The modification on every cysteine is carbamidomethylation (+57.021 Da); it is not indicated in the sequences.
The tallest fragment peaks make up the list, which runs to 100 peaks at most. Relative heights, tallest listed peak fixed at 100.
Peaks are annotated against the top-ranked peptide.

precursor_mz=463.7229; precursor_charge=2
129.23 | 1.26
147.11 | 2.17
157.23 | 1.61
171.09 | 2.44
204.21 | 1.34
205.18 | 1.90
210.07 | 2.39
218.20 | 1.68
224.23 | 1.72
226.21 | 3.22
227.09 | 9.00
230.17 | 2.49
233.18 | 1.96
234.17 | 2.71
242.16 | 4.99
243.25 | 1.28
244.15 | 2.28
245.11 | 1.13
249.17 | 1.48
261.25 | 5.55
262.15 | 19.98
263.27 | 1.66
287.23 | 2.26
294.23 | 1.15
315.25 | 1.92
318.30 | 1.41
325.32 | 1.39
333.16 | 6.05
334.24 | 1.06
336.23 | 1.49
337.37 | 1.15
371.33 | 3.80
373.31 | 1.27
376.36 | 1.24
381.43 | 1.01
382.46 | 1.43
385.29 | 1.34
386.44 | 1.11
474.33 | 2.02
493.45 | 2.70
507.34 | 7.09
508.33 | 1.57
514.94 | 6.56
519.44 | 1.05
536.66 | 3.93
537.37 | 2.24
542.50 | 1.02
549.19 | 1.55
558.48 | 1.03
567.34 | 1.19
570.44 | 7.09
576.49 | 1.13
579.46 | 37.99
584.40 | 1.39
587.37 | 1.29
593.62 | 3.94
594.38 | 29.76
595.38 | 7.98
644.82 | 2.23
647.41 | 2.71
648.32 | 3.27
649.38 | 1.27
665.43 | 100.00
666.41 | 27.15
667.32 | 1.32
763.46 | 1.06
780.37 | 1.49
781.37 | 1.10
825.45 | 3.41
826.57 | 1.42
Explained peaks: y1 at 147.11; y2 at 261.25; y4 at 507.34; y5 at 594.38; y6 at 665.43; y7 at 825.45; b2 at 262.15; b3 at 333.16; y6-H2O at 647.41; a2 at 234.17; y4 M+1 at 508.33; y5 M+1 at 595.38; y7 M+1 at 826.57
Possible identities:
- TCASFVNK (almost certain)
Monoisotopic mass: 925.4328 Da; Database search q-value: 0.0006; Species: Bdellovibrio bacteriovorus; Observed mass: 925.431 Da; Order not fixed by the main ion series: F5-V6

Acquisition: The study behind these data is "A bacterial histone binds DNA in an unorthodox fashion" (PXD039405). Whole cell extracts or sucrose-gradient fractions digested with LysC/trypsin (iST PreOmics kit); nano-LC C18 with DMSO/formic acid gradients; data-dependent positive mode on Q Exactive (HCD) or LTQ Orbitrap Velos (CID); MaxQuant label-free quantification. Recorded for this sample: organism: Bdellovibrio bacteriovorus; material: cells; extract: sucrose gradient top fraction (soluble cytosolic proteins); method: LTQ Orbitrap Velos, CID, 120 min stepped gradient. The peptides result from digestion with trypsin. Frag. method: CID. Low-resolution MS/MS; allow 0.5 m/z on fragment masses.